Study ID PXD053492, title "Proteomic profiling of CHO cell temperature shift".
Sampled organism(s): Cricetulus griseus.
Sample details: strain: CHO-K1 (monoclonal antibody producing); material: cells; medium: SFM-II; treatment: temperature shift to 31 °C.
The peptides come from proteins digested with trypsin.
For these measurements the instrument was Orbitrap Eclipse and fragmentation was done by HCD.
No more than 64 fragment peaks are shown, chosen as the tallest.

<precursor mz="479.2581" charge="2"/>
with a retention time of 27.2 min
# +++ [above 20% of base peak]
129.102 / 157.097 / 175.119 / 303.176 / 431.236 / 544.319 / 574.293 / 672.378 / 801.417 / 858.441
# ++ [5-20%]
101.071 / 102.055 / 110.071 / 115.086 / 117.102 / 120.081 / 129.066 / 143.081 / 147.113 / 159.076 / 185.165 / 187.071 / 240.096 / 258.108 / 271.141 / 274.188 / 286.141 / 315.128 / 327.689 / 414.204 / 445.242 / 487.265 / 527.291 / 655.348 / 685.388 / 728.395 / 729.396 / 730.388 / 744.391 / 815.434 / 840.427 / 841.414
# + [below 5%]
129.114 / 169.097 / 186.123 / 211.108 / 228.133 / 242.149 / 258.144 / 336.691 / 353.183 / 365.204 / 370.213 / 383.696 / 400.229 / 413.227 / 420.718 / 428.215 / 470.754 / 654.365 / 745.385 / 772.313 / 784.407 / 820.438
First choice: VGEQLQQR
Chance of being right: 99%
PTMs: none; Calculated monoisotopic mass: 956.5039 Da; Mass error: -2.4 ppm; Matched intensity: 72%; Protein: Plectin (LOC113834516, A0A8C2MMF7); Location: 1304-1311; Observed mass: 956.502 Da
Peak identities: Imm-Q = 101.071, Imm-E = 102.055, a2 = 129.102, Imm-R = 129.114, b2 = 157.097, int GE-CO = 159.076, y1 = 175.119, int GE = 187.071, int EQ-H2O = 240.096, int QL = 242.149, int EQ = 258.108, a3 = 258.144, b3 = 286.141, y2 = 303.176, int GEQ = 315.128, y5++ = 336.691, y3-H2O = 413.227, b4 = 414.204, y7-H2O++ = 420.718, int GEQL = 428.215, y3 = 431.236, precursor-NH3++ = 470.754, b5 = 527.291, y4 = 544.319, b6 = 655.348, y5 = 672.378, y6-NH3 = 784.407, y6 = 801.417, y7-H2O = 840.427, y7-NH3 = 841.414, y7 = 858.441